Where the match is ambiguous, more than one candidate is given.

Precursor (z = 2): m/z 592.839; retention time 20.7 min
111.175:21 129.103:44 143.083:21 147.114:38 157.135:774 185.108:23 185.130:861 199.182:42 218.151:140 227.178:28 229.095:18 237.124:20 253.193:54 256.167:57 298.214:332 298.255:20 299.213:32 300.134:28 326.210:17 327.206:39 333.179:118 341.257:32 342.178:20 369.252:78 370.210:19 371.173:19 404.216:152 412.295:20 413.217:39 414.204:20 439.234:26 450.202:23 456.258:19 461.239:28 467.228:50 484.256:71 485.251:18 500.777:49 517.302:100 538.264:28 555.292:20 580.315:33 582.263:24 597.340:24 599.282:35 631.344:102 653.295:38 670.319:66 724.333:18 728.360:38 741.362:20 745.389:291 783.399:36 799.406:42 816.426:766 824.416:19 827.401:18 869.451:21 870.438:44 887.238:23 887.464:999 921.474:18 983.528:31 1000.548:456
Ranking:
- ALLAANNLADAK 0.99
Modified residues: none | Elemental formula: C51H89N15O17 | Theoretical neutral mass: 1183.6561 Da | Observed mass: 1183.663 Da | Residues the ladder does not order: A1-L2
Labelled peaks: 129.103: y1-H2O | 143.083: internal AA | 147.114: y1 | 157.135: a2 | 185.130: b2 | 199.182: internal LL-CO | 218.151: y2 | 227.178: internal LL | 229.095: internal NN | 256.167: internal LAA | 298.214: b3 | 300.134: internal ANN | 333.179: y3 | 341.257: a4 | 342.178: internal NNL | 369.252: b4 | 370.210: internal LAAN | 371.173: internal AANN | 404.216: y4 | 413.217: internal ANNL | 500.777: y10^2 | 517.302: y5 | 631.344: y6 | 728.360: y7-NH3 | 745.389: y7 | 799.406: y8-NH3 | 816.426: y8 | 869.451: y9-H2O | 870.438: y9-NH3 | 887.464: y9 | 983.528: y10-NH3 | 1000.548: y10

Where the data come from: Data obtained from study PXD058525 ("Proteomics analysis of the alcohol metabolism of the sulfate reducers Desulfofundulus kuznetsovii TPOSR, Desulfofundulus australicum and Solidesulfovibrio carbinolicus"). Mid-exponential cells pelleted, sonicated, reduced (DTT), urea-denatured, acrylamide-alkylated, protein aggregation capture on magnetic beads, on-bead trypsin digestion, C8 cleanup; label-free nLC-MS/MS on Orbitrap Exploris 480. The sample: material: cells; genotype: wild type; treatment: electron donor: ethanol; dose: 20 mM; medium: sulfate basal medium with cobalt and vitamin B12; time: mid-exponential phase. The peptides result from digestion with trypsin. Measured on Orbitrap Exploris 480 (HCD).